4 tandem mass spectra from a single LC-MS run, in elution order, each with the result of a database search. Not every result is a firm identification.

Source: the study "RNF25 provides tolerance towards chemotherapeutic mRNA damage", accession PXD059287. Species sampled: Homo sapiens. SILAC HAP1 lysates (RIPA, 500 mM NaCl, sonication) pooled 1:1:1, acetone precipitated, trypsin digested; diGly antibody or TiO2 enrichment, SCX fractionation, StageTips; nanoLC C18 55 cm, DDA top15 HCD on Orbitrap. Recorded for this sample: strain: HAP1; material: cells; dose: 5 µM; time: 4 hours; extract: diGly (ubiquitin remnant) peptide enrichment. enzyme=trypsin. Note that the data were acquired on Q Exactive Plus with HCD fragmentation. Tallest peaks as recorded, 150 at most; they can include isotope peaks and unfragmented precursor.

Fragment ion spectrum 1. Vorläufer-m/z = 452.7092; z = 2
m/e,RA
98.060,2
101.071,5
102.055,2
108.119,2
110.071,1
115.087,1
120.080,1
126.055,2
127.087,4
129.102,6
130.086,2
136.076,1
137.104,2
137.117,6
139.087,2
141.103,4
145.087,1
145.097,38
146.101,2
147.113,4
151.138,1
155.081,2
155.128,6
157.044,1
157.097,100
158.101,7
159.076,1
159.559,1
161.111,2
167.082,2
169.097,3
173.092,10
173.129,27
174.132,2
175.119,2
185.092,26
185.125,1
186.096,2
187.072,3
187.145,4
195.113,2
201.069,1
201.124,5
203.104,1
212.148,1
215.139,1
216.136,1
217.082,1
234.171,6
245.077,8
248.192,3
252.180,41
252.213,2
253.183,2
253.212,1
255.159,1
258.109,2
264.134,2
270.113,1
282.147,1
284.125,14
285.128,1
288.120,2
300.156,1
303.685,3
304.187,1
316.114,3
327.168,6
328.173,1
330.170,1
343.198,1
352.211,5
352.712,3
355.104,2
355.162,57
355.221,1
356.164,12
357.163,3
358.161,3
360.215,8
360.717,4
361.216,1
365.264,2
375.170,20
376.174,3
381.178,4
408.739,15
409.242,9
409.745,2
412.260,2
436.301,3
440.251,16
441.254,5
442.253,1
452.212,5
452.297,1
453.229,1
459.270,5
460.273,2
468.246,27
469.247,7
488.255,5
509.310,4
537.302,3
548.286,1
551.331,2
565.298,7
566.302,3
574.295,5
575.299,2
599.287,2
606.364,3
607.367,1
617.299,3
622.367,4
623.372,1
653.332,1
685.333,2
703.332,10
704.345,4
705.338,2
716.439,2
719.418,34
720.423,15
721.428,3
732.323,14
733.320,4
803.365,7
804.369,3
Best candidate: TADEIC[+125.0477]K
Match confidence: probable, 90%
Peaks accounted for: imm(E) (102.055); y1-H2O+ (129.102); y1-NH3+ (130.086); a2+ (145.097); a2+ isotope (146.101); y1+ (147.113); b2-H2O+ (155.081); b2+ (173.092); b3+ (288.120); y2+ (375.170); y2+ isotope (376.174); y3+ (488.255); y4-H2O+ (599.287); y4+ (617.299); y5+ (732.323); y5+ isotope (733.320); y6+ (803.365); y6+ isotope (804.369)

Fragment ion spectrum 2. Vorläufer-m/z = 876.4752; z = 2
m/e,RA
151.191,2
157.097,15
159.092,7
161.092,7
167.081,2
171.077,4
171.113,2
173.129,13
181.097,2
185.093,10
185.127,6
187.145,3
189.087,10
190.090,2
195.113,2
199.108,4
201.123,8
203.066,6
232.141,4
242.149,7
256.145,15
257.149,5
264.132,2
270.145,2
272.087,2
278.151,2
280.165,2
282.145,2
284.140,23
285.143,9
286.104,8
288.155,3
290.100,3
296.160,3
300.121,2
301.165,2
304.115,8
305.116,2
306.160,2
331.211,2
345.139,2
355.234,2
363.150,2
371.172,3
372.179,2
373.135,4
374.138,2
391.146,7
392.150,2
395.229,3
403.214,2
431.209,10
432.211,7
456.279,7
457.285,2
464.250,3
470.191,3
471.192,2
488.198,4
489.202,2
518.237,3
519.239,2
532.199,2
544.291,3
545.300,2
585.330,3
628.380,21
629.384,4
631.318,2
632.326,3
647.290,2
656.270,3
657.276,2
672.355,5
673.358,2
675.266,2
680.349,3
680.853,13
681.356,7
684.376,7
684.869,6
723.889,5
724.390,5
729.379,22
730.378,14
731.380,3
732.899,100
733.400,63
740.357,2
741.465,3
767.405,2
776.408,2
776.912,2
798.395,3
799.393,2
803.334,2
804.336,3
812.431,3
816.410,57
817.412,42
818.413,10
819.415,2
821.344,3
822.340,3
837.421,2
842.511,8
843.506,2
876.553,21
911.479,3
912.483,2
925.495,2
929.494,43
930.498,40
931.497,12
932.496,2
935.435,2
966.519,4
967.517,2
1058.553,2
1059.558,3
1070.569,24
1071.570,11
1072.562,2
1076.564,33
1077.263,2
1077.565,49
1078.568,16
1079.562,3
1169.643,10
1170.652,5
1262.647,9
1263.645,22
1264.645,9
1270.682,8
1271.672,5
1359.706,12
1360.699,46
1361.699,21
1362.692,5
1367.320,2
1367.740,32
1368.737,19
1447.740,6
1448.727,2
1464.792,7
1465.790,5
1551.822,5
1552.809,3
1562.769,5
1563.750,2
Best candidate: TVSPPTVC[+125.0477]TIPTVVGR
Match confidence: probable, 90%
Peaks accounted for: a2+ (173.129); b2+ (201.123); y2+ (232.141); internal-SPP-H2O (264.132); b3-H2O+ (270.145); internal-PPT-H2O (278.151); internal-SPP (282.145); b3+ (288.155); internal-PPT (296.160); y3+ (331.211); internal-PPTV (395.229); b5-H2O+ (464.250); y10++ (585.330); y6+ (628.380); y6+ isotope (629.384); y12++ (684.376); y13-H2O++ (723.889); y13-NH3++ (724.390); y13++ (732.899); y13++ isotope (733.400); y7+ (741.465); y14-H2O++ (767.405); y14++ (776.408); y14++ isotope (776.912); y8+ (842.511); y9+ (1070.569); y9+ isotope (1071.570); y10+ (1169.643); y10+ isotope (1170.652); y11+ (1270.682); y12+ (1367.740); y12+ isotope (1368.737); y13+ (1464.792); y13+ isotope (1465.790); y14+ (1551.822)

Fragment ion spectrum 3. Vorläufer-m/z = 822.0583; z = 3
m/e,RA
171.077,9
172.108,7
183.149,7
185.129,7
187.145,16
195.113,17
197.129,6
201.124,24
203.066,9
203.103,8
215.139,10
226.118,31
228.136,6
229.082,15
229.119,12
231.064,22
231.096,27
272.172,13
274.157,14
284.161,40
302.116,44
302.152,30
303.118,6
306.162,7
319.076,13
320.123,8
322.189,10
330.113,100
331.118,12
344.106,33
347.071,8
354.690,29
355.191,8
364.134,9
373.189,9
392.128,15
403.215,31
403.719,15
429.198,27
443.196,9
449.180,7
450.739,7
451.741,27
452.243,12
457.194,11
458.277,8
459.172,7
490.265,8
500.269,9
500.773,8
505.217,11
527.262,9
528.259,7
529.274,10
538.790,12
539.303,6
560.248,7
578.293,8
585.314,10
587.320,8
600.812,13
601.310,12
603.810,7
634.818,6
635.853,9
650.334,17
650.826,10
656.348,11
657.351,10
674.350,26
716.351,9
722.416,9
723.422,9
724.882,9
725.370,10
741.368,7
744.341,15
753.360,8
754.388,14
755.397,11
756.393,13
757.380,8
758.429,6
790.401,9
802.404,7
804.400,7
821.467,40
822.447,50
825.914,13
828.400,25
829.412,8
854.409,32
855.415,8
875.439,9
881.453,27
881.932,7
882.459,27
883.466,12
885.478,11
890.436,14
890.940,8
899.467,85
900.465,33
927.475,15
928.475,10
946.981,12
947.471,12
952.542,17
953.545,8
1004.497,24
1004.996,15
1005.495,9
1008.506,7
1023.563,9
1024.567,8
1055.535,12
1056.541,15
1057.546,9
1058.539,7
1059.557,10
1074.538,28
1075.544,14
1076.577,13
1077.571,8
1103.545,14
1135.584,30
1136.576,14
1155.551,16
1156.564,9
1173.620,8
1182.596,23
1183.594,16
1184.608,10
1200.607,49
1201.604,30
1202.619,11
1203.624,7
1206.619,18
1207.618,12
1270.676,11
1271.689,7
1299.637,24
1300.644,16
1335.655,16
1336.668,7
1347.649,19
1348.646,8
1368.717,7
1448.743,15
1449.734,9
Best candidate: (ac)-ADDIDIEAMLEAPYKKDENK(gg)
Match confidence: possible, 55%
Other possibilities: (ac)-ADDIDIEAMLEAPYK(gg)KDENK - unlikely, 20%; (ac)-ADDIDIEAMLEAPYKK(gg)DENK - unlikely, 15%
Localization is not certain.
Peaks accounted for (first sequence): b2+ (229.082); b3+ (344.106); a4+ (429.198); b4+ (457.194); y9++ (603.810); y11-NH3++ (716.351); y11++ (724.882); y12++ (790.401); y13++ (825.914); y14-NH3++ (881.932); y14++ (890.436); y14++ isotope (890.940); y15++ (946.981); y16++ (1004.497); y16++ isotope (1004.996); y16++ 2nd isotope (1005.495); y8+ (1135.584); y9+ (1206.619); y9+ isotope (1207.618); y10+ (1335.655); y10+ isotope (1336.668); y11+ (1448.743); y11+ isotope (1449.734)
Looks chimeric with: TELPQFVSYFQQR [z=2] - b2+ (231.096); y5+ (741.368); y6+ (828.400); y7+ (927.475); y8+ (1074.538)

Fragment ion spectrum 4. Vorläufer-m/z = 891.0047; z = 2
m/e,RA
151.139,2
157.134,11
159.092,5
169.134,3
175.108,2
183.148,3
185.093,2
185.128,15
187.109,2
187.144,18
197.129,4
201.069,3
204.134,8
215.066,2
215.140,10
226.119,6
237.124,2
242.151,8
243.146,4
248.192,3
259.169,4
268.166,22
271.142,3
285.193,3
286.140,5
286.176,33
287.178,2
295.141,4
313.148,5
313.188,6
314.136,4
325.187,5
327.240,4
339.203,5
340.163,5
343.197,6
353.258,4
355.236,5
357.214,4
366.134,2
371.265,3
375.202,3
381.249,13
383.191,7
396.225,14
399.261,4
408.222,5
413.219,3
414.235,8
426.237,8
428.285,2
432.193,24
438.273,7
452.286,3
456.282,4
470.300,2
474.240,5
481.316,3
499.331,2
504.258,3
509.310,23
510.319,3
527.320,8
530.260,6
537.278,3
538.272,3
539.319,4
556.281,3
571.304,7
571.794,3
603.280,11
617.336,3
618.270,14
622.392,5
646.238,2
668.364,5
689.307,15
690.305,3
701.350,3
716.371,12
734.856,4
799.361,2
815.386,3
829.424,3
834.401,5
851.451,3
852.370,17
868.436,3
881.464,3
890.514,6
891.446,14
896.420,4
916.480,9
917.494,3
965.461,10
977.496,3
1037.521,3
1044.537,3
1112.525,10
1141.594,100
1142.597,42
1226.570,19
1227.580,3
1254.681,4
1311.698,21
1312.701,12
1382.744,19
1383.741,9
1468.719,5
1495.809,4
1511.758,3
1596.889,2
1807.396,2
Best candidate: AITIAGIPQSIIEC[+125.0477]VK
Match confidence: probable, 90%
Peaks accounted for: a2+ (157.134); b2+ (185.128); internal-IT-CO (187.144); internal-IT-H2O (197.129); internal-IT (215.140); internal-PQ (226.119); internal-IAG (242.151); b3-H2O+ (268.166); b3+ (286.176); b3+ isotope (287.178); internal-IPQ (339.203); internal-TIAG (343.197); internal-IAGI (355.236); a4+ (371.265); b4-H2O+ (381.249); internal-GIPQ (396.225); b4+ (399.261); internal-IPQS (426.237); b5-H2O+ (452.286); b5+ (470.300); y3+ (474.240); b6-H2O+ (509.310); b6+ (527.320); internal-PQSII (539.319); y9++ (571.304); y4+ (603.280); b7-H2O+ (622.392); internal-PQSIIE (668.364); y5+ (716.371); y7+ (916.480); y8+ (1044.537); y9+ (1141.594); y9+ isotope (1142.597); y10+ (1254.681); y11+ (1311.698); y11+ isotope (1312.701); y12+ (1382.744); y12+ isotope (1383.741); y13+ (1495.809); y14+ (1596.889)